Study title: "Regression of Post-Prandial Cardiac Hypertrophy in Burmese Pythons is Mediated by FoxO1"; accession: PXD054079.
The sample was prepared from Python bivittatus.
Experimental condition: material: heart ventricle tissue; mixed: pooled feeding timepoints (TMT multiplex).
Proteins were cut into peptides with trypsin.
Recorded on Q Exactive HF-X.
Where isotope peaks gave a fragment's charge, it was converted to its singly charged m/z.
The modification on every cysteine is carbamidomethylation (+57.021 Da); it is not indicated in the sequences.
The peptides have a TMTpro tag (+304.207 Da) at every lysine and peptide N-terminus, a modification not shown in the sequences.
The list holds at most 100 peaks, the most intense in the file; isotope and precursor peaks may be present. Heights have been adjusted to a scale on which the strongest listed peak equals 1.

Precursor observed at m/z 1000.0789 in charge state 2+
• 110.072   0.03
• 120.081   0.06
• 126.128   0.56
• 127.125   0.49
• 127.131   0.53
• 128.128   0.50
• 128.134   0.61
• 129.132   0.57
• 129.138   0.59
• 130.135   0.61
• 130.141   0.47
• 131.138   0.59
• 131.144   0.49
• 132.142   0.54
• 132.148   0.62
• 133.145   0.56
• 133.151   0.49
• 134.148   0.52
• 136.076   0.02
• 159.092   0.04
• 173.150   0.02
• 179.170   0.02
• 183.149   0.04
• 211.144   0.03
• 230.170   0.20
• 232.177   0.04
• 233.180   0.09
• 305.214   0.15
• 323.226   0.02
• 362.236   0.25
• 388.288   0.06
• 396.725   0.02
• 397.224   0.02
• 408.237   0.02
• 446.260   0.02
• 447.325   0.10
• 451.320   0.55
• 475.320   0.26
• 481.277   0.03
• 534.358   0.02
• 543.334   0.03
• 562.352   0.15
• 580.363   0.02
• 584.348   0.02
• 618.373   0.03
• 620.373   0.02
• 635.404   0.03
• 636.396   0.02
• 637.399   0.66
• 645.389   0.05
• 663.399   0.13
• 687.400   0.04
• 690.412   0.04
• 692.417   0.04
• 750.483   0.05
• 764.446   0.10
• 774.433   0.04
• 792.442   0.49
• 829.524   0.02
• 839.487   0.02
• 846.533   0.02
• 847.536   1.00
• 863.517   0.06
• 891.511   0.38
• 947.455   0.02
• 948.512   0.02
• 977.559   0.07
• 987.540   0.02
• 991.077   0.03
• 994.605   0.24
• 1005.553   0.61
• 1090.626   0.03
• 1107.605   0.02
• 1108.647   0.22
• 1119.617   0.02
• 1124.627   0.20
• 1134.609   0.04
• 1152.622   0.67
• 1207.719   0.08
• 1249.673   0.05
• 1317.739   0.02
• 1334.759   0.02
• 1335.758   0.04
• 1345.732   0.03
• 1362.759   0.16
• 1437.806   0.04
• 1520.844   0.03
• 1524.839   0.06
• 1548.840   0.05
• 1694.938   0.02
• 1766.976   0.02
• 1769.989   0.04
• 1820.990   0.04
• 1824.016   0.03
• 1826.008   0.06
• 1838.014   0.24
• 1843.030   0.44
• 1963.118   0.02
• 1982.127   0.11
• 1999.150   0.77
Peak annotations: 451.32 [y1+ +K], 637.40 [y2+ +W], 750.48 [y3+ +I], 847.54 [y4+ +P], 994.61 [y5+ +F], 1108.65 [y6+ +N], 1207.72 [y7+ +V], 1437.81 [y9+ +TE], 1524.84 [y10+ +S], 362.24 [b1+ +G], 475.32 [b2+ +I], 562.35 [b3+ +S], 663.40 [b4+ +T], 792.44 [b5+ +E], 891.51 [b6+ +V], 1005.55 [b7+ +N], 1152.62 [b8+ +F], 1249.67 [b9+ +P], 1362.76 [b10+ +I], 1548.84 [b11+ +W], 620.37 [y2-NH3+], 829.52 [y4-H2O+], 645.39 [b4-H2O+], 774.43 [b5-H2O+], 987.54 [b7-H2O+], 1134.61 [b8-H2O+], 1345.73 [b10-NH3+], 447.33 [a2+], 534.36 [a3+], 635.40 [a4+], 764.45 [a5+], 863.52 [a6+], 977.56 [a7+], 1124.63 [a8+], 1334.76 [a10+], 1520.84 [a11+], 991.08 [p-H2O++], 1999.15 [p+], 183.15 [internal PI-CO], 211.14 [internal PI], 397.22 [internal PIW], 120.08 [imm. F], 159.09 [imm. W], 305.21 [whole tag], 126.13 [reporter ion], 127.13 [reporter ion], 127.13 [reporter ion], 128.13 [reporter ion], 128.13 [reporter ion], 129.13 [reporter ion], 129.14 [reporter ion], 130.14 [reporter ion], 130.14 [reporter ion], 131.14 [reporter ion], 131.14 [reporter ion], 132.14 [reporter ion], 132.15 [reporter ion], 133.15 [reporter ion], 133.15 [reporter ion], 134.15 [reporter ion]
Top hit: GISTEVNFPIWK
Estimated probability: 0.99
Monoisotopic mass: 1998.1435 Da
Mass error: -0.1 ppm
Bond coverage: 11 of 11
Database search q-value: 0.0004
Species: Python bivittatus
Precursor neutral mass: 1998.143 Da
Residues the ladder does not order: none